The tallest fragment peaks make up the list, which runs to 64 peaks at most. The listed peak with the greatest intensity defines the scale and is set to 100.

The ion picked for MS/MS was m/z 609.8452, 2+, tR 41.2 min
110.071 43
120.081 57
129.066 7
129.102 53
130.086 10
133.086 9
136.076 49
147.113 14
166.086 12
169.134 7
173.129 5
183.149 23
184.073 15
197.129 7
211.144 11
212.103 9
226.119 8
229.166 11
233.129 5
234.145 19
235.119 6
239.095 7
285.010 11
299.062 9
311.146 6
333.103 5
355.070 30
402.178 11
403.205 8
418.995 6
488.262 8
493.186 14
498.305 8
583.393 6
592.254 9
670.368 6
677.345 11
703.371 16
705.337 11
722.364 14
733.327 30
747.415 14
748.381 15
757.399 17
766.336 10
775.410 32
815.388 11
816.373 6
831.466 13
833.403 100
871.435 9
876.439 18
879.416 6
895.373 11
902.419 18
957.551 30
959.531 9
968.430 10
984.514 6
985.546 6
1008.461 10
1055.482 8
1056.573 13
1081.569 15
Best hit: RSFPLSSPISK
Estimated confidence: 90%
Modified residues: none | Formula: C55H91N15O16 | Theoretical neutral mass: 1217.6768 Da | Intensity explained: 27% | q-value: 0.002 | From protein: Midasin (MDN1, Q9NU22) | Location: 3762-3772 | Taxon: Homo sapiens | Measured neutral mass: 1217.676 Da | Stretches of unproven order: R1-P4, L5-S7, P8-I9
Matched peaks: 120.081 (immonium F) | 129.102 (y1-H2O) | 130.086 (y1-NH3) | 147.113 (y1) | 234.145 (y2) | 488.262 (b4) | 670.368 (b6-H2O) | 747.415 (a7) | 757.399 (b7-H2O) | 775.410 (b7) | 957.551 (a9) | 985.546 (b9)

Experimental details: The biological source of the sample is Homo sapiens. Experimental condition: material: lung tumor tissue; clinical group: non-small cell lung carcinoma; extract: MHC class I immunoprecipitation (W6/32), eluted peptides. Sample preparation did not include digestion with a protease. Spectrometer: orbitrap.